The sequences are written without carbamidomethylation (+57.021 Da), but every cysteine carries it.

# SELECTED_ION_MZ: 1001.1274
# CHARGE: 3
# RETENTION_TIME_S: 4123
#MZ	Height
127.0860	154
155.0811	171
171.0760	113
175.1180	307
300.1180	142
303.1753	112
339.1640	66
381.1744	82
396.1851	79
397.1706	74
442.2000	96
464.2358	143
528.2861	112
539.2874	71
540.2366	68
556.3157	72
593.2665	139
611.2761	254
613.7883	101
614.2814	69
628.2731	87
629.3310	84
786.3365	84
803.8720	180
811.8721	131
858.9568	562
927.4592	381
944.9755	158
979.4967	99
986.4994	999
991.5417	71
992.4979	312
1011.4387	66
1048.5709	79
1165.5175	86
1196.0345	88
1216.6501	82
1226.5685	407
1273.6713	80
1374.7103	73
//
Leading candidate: GPP(+15.99)GASGAP(+15.99)GPQGFQGPPGEP(+15.99)GEP(+15.99)GQTGPAGAR, very weak or GPP(+15.99)GASGAPGPQGFQGPP(+15.99)GEP(+15.99)GEP(+15.99)GQTGPAGAR, very weak
Fragment matches (top candidate):
  127.09 a2+
  155.08 b2+
  171.08 internal P(+15.99)G
  175.12 y1+
  300.12 internal GEP(+15.99)
  303.18 y3+
  339.16 internal PP(+15.99)GA
  381.17 internal PPGE
  396.19 b5+
  397.17 internal PGEP(+15.99)
  464.24 y10++
  528.29 y6+
  540.24 b7+
  593.27 b8-H2O+
  611.28 b8+
  613.79 y13++
  629.33 y7+
  803.87 y17++
  927.46 y10+
  1196.03 y25++
  1226.57 y13+

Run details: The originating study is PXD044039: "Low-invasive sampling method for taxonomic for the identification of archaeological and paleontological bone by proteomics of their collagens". The sample: material: bone. Peptides were produced with trypsin as the protease. Data were collected on Q Exactive Plus.